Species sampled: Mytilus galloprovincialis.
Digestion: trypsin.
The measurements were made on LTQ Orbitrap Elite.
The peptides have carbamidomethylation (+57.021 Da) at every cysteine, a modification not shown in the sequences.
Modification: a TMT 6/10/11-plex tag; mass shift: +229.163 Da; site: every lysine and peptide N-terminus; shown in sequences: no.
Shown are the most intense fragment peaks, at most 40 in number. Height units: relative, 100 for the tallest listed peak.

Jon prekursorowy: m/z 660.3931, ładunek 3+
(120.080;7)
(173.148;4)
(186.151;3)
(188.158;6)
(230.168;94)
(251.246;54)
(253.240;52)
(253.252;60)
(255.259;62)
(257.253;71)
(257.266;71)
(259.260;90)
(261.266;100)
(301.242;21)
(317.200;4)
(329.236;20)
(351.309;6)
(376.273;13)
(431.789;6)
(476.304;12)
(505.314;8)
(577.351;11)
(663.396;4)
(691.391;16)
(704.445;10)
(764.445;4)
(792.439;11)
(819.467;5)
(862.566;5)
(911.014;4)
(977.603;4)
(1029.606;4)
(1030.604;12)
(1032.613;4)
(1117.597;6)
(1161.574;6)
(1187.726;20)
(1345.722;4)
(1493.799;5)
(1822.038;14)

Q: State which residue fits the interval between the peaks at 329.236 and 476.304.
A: Taking the difference yields 147.068, in agreement with phenylalanine (F), residue mass 147.068.

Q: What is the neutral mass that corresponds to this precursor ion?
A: 1978.157 Da, calculated as (m/z − 1.00728) × 3.

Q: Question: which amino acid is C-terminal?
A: Lysine, K.

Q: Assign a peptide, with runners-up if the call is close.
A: VFTNTPLDKEK - 0.99

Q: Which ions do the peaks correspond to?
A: y1 (376.273); y2 (505.314); y3 (862.566); y3++ (431.789); y4 (977.603); y6 (1187.726); b1 (329.236); b2 (476.304); b3 (577.351); b4 (691.391); b5 (792.439); b8 (1117.597); a1 (301.242); a4 (663.396); a5 (764.445); immonium F (120.080); cleaved tag (230.168)

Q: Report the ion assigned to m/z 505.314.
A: For m/z 505.314, the assignment is y2: the last 2 residues (EK), charge 1+.